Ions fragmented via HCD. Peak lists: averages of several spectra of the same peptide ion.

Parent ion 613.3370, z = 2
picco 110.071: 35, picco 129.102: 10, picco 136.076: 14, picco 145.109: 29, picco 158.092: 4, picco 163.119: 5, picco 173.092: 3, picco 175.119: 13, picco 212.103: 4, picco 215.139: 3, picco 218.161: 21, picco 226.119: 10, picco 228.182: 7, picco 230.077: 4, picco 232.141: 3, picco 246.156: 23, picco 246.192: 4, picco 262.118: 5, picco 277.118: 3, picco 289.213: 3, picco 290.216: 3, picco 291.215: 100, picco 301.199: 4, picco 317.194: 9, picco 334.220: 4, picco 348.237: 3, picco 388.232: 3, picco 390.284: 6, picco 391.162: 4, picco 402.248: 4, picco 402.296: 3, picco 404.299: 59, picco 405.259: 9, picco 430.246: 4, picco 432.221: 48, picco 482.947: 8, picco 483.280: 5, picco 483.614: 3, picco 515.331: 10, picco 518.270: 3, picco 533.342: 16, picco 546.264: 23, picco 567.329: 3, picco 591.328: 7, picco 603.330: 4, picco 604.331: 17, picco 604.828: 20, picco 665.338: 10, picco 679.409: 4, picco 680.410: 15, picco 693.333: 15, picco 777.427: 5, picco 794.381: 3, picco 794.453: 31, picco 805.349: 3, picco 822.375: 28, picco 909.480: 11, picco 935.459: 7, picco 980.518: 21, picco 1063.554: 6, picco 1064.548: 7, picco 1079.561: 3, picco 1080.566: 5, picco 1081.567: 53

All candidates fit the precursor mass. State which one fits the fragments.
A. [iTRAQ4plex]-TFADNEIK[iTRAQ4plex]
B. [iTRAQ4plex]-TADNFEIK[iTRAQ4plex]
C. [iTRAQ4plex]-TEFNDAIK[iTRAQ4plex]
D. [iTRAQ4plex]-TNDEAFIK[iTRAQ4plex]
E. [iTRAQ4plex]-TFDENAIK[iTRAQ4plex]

B, [iTRAQ4plex]-TADNFEIK[iTRAQ4plex]. Matching the b and y ions to the spectrum gives 8 for A, 14 for B, 6 for C, 6 for D and 6 for E.

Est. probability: 0.99
Assigned peaks:
291.22 y1
404.30 y2
432.22 b3
794.45 y5
145.11 cleaved tag
822.38 b6
546.26 b4
246.16 b1
980.52 y7
218.16 a1
604.83 precursor-NH3^2
604.33 precursor-H2O^2
533.34 y3
680.41 y4
693.33 b5
909.48 y6
515.33 y3-H2O
665.34 a5
317.19 b2
935.46 b7
262.12 internal-NF
777.43 y5-NH3
230.08 internal-DN
391.16 internal-NFE
805.35 b6-NH3
794.38 a6
518.27 a4
277.12 internal-FE